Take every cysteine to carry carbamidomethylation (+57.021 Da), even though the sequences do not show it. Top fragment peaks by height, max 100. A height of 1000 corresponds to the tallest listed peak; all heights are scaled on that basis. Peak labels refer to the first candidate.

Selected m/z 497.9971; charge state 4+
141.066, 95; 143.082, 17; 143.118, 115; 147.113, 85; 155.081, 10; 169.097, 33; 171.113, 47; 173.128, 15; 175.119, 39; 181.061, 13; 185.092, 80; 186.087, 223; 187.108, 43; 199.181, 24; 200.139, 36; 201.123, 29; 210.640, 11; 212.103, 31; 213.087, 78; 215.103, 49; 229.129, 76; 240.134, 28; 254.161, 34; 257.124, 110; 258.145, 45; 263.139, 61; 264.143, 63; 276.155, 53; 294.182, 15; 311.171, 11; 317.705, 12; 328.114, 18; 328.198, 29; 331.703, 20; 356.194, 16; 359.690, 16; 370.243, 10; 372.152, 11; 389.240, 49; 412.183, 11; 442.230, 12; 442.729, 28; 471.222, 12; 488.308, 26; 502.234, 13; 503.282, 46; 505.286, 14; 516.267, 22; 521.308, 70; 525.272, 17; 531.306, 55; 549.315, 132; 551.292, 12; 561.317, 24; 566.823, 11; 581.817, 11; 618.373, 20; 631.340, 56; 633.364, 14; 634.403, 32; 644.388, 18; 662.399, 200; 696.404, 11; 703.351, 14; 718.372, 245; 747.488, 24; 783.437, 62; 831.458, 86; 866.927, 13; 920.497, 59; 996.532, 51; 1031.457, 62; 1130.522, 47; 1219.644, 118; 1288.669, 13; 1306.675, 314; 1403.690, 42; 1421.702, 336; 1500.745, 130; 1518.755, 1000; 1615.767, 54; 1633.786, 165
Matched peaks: {"y(1)": 147.113, "y(2)": 276.155, "y(3)": 389.240, "y(4)": 488.308, "y(6)": 696.404, "y(7)": 783.437, "y(8)": 920.497, "y(9)^2": 525.272, "y(10)^2": 581.817, "y(11)": 1219.644, "y(12)": 1306.675, "y(13)": 1421.702, "y(14)": 1518.755, "y(15)": 1633.786, "y(16)^2": 866.927, "b(3)": 186.087, "b(4)": 257.124, "b(5)": 356.194, "b(6)": 471.222, "y(2)-H2O": 258.145, "y(9)-H2O^2": 516.267, "y(12)-H2O": 1288.669, "y(13)-H2O": 1403.690, "y(14)-H2O": 1500.745, "y(15)-H2O": 1615.767, "a(4)": 229.129, "a(5)": 328.198, "internal AA": 143.082, "internal AV-CO": 143.118, "internal AV": 171.113, "internal DP-CO": 185.092, "internal VD-CO": 187.108, "internal DP": 213.087, "internal VD": 215.103, "internal DPD": 328.114}
Peptide candidates: {"GGAAVDPDSGLEHSAHVLEK": "very strong"}
Explained intensity: 65%; Backbone bonds with an ion: 16 of 19; Species: Mus musculus; Order taken from the database: G1-A3, A15-H16

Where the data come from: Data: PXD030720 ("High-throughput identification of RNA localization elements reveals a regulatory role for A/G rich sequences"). The sample was taken from Mus musculus. Recorded for this sample: material: RNA pull-down eluate from differentiated neuronal cell lysate; extract: desthiobiotinylated RNA affinity purification. The sample was digested using trypsin. MS used: Q Exactive HF. Processing: isotope clusters collapsed and converted to charge 1; other peaks left as measured.